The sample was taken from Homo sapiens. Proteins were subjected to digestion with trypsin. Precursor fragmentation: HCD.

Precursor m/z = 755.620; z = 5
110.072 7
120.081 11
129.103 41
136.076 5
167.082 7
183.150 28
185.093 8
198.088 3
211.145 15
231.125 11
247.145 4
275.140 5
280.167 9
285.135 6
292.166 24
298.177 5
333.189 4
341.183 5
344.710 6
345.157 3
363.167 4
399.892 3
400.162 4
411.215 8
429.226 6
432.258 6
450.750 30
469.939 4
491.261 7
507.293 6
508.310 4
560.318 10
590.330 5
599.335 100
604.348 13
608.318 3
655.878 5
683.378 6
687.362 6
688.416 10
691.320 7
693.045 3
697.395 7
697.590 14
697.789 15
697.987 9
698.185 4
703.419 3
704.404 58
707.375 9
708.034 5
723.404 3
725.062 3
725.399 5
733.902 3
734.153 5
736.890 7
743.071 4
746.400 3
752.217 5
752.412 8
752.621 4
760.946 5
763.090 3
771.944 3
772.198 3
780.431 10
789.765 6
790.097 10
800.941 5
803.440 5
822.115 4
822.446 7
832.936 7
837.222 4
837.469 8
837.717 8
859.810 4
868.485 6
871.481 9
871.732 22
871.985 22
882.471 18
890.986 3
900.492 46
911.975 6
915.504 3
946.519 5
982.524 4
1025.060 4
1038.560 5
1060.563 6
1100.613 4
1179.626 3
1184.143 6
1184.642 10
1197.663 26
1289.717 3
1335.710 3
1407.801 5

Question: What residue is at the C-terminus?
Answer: R (arginine).

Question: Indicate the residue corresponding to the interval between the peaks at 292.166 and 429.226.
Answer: The difference is 137.060, which corresponds to histidine (H), residue mass 137.059.

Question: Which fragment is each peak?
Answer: {"H immonium": 110.072, "F immonium": 120.081, "Y immonium": 136.076, "internal-PS-18": 167.082, "internal-IP-28": 183.150, "internal-PS": 185.093, "internal-IP": 211.145, "b(2)-17": 275.140, "internal-IPS-18": 280.167, "internal-HF": 285.135, "b(2)": 292.166, "internal-IPS": 298.177, "y(3)": 333.189, "internal-PDK": 341.183, "y(6)(2+)": 344.710, "internal-FGSA": 363.167, "y(11)(3+)": 399.892, "internal-HFD": 400.162, "b(3)-18": 411.215, "b(3)": 429.226, "y(4)": 432.258, "y(8)(2+)": 450.750, "y(13)(3+)": 469.939, "y(9)(2+)": 507.293, "y(5)": 560.318, "y(11)-18(2+)": 590.330, "y(11)(2+)": 599.335, "y(12)(2+)": 655.878, "y(6)": 688.416, "b(5)": 691.320, "y(13)(2+)": 704.404, "p-17(5+)": 752.217, "p-17(5+) isotope": 752.412, "y(14)(2+)": 760.946, "b(19)(3+)": 789.765, "b(19)(3+) isotope": 790.097, "y(7)": 803.440, "b(20)(3+)": 822.115, "b(20)(3+) isotope": 822.446, "b(12)(2+)": 832.936, "b(21)(3+)": 859.810, "y(17)(2+)": 868.485, "b(13)(2+)": 882.471, "y(8)": 900.492, "b(14)(2+)": 946.519, "y(10)": 1100.613, "b(19)(2+)": 1184.143, "b(19)(2+) isotope": 1184.642, "y(11)": 1197.663, "y(13)": 1407.801}

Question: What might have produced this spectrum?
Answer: YKHFDWLYERLLVKFGSAIPIPSLPDKQVTGR (prob. 99%)

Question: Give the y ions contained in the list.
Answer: y3, y4, y5, y6, y7, y8, y9, y10, y11, y12, y13, y14 and y17.

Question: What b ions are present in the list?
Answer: b2, b3, b5, b12, b13, b14, b19, b20 and b21.